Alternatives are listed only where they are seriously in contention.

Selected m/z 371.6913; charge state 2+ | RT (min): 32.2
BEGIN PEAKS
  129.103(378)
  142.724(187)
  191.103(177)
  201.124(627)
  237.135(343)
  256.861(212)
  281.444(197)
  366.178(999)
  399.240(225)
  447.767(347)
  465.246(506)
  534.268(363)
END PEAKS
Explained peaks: 191.103 = y2, 201.124 = a2, 237.135 = internal HV, 366.178 = b3, 465.246 = b4, 534.268 = b5-H2O
Candidates, best first:
1) DIHVSTA (prob. 95%)
Molecular formula: C31H51N9O12
Precursor error: +3.1 ppm
Intensity explained: 66%
Cleavages seen: 3 of 6
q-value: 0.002
From protein: Beta-galactosidase (LOC113504558, A0A7E5WQU6)
Precursor neutral mass: 741.368 Da
Residues the ladder does not order: D1-H3, T6-A7

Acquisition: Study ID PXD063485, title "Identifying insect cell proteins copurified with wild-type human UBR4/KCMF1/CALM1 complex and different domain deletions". Biological source: Trichoplusia ni. Experimental condition: strain: High Five cells; material: purified recombinant human UBR4/KCMF1/CALM1 complex with copurified insect proteins; extract: HisTrap affinity and size-exclusion purification. Protease for the digest: Asp-N. How were the spectra acquired? On Orbitrap Exploris 480, using HCD.